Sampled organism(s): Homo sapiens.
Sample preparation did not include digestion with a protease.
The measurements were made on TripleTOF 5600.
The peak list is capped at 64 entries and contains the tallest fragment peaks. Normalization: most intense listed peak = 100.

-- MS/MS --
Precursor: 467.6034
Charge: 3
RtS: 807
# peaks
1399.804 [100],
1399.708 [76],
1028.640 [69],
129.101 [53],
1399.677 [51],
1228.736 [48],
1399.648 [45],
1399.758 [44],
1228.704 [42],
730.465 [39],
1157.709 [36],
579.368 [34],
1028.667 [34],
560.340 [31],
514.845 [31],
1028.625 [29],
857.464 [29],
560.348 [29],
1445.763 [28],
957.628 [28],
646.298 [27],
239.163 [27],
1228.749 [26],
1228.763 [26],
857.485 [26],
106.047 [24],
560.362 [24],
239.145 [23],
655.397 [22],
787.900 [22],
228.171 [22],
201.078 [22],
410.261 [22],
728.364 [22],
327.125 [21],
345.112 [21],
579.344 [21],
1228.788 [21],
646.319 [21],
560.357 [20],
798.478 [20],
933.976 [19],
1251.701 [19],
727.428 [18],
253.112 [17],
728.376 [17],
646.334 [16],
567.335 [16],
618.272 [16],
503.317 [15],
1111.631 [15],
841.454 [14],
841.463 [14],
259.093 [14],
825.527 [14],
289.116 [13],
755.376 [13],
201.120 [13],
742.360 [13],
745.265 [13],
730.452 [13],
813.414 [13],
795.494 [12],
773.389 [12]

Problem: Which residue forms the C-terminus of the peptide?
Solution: L/I (leucine or isoleucine).

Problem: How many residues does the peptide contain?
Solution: 15 amino acid residues.

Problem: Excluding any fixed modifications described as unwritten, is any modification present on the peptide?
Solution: No, none.

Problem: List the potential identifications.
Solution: GDAEAVKGIGSGKVL (confident, 99%)

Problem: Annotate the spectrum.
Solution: y5 = 503.317; y6 = 560.340; y8 = 730.452; y10 = 957.628; y11 = 1028.640; y11++ = 514.845; y12 = 1157.709; y12++ = 579.344; y13 = 1228.736; b8 = 728.364; b9 = 841.454; y7-H2O = 655.397; b14-H2O = 1251.701

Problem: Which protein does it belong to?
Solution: Legumain (LGMN, Q99538), residues 119 to 133.

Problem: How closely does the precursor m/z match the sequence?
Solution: A theoretical m/z of 467.5963 puts the error at +15.2 ppm.

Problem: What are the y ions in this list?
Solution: y5, y6, y8, y10, y11, y12 and y13.

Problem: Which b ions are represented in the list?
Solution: b8 and b9.